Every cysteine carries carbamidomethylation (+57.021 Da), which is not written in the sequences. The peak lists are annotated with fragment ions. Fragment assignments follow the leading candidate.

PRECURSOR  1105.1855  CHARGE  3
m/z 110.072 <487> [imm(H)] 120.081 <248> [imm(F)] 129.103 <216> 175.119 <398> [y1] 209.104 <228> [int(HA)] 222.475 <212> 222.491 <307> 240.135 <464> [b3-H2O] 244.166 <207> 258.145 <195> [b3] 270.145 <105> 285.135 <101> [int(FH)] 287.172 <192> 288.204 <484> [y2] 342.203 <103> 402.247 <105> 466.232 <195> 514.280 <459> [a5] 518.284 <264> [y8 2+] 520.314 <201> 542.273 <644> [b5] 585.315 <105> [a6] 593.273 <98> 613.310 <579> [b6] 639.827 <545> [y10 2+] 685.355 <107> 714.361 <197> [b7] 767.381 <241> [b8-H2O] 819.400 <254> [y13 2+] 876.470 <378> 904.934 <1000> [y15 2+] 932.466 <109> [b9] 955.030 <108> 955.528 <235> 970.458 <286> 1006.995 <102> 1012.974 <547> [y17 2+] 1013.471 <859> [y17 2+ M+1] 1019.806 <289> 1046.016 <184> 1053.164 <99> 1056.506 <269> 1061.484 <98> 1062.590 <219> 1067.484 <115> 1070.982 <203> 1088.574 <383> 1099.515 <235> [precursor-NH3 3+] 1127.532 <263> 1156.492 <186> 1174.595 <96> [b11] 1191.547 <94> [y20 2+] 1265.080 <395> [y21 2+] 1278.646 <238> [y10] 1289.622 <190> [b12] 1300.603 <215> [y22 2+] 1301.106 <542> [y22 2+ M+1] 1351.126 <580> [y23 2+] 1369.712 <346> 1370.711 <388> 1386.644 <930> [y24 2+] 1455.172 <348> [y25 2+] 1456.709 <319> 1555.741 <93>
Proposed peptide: ASVFHATAFELDTDGNPFDQDIYGREELR
Probability correct: 99%
Monoisotopic mass: 3312.5323 Da | Mass error: +0.7 ppm | Cleavages seen: 15 of 28 | Protein's organism: Homo sapiens | Neutral mass: 3312.535 Da

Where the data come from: The sample under study is from Homo sapiens. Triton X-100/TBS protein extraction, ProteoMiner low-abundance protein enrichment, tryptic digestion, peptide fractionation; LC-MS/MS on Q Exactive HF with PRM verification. Sample conditions: material: bladder tissue; method: LC-MS/MS, Q Exactive HF. Fragmentation type: HCD.